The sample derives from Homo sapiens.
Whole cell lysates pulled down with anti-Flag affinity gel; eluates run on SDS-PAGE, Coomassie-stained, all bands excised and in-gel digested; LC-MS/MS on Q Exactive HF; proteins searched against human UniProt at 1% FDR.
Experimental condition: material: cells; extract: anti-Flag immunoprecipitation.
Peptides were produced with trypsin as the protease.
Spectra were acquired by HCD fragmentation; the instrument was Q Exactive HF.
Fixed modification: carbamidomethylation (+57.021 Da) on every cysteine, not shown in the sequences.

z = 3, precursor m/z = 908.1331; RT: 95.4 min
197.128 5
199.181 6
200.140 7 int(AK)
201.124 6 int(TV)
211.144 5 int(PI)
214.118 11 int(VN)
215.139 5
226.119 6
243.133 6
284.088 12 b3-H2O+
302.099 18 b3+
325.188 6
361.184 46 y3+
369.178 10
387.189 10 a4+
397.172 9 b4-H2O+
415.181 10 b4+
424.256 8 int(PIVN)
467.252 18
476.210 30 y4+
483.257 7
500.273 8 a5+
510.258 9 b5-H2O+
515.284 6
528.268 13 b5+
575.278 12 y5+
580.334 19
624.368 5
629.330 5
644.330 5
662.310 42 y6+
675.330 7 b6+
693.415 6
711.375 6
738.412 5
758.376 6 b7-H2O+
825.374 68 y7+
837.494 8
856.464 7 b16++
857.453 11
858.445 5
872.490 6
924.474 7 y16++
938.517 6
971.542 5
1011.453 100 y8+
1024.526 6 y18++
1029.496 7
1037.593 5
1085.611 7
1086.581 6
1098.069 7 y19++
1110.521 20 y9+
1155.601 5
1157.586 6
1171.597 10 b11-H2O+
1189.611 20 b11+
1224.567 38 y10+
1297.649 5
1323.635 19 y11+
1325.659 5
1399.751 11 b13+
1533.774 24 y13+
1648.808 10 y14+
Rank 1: EGDLLFTVAKDPIVNVWYSVN[Deamidated]GER (99%)
Molecular formula: C124H188N30O39; Calculated mass: 2721.3650 Da; Intensity explained: 74%; Organism: Homo sapiens; Observed mass: 2721.377 Da; Order not fixed by the main ion series: E1-D3, T7-V8, A9-K10, P12-I13, G22-R24